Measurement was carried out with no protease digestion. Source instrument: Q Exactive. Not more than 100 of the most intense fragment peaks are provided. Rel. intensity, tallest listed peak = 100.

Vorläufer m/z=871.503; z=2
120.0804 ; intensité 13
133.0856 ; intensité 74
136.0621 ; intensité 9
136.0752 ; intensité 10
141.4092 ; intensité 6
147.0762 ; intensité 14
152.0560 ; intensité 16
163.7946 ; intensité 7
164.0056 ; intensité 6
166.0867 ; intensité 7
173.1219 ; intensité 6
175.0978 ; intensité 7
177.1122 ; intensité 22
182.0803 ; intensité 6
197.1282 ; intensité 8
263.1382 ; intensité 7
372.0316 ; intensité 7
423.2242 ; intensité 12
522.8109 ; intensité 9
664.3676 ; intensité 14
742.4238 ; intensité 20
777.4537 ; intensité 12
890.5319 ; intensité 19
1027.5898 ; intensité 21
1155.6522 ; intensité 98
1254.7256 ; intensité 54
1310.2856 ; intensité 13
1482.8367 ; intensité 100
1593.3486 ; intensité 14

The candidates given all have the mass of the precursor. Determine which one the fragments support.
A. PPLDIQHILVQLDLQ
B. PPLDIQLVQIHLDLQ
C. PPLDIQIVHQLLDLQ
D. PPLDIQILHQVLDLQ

D, that is, PPLDIQILHQVLDLQ. Matches (b and y ions) = 6 for A, 6 for B, 6 for C and 9 for D.

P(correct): 0.99
Marked peaks: 1482.8367: b(13) | 1155.6522: b(10) | 1254.7256: b(11) | 1027.5898: b(9) | 890.5319: b(8) | 664.3676: b(6) | 147.0762: y(1) | 423.2242: b(4) | 777.4537: b(7)